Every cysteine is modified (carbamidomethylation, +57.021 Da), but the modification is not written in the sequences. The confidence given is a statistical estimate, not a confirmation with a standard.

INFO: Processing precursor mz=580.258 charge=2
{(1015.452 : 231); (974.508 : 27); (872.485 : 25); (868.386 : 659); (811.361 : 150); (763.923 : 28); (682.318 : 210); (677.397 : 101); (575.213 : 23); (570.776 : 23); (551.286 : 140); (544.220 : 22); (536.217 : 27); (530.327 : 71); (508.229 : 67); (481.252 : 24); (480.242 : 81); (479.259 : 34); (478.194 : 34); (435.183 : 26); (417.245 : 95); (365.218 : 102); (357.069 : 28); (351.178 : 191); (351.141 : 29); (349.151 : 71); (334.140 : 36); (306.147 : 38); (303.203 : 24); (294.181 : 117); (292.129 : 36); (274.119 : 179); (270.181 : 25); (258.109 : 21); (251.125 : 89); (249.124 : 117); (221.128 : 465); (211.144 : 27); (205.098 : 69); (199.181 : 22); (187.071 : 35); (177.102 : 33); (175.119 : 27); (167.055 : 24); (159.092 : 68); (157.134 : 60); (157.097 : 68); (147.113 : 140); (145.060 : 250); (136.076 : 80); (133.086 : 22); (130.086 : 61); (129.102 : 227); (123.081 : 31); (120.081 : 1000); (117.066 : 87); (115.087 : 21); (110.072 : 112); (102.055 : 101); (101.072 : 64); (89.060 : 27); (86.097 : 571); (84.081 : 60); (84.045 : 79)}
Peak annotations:
imm E-H2O 84.045
imm K-NH3 84.081
imm E 102.055
a1 117.066
imm F 120.081
y1-H2O 129.102
y1-NH3 130.086
b1 145.060
y1 147.113
internal FG-CO 177.102
internal GE 187.071
internal FG 205.098
internal ADA 258.109
b2-H2O 274.119
b2 292.129
y2 294.181
internal FGE 334.140
b3 349.151
y3 365.218
b4 478.194
y4 480.242
y9^2 508.229
y5 551.286
y6 682.318
y7 811.361
y8 868.386
y9 1015.452
Match: [Carbamyl]-TFGEMADAFK
Confidence in the match: near certain
Modified residues: carbamylation on the N-terminus
Bonds covered: 9 of 9
Protein: Lysine-specific demethylase 5B (KDM5B, Q9UGL1)
Location: 381-390
Taxon: Homo sapiens
Measured neutral mass: 1158.501 Da

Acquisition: The material is from Homo sapiens. Experimental condition: strain: U2OS; treatment: hydroxyurea; time: 24 h; extract: His10-SUMO-2 conjugate purification (denaturing). The peptides come from proteins digested with trypsin. Acquired with HCD fragmentation.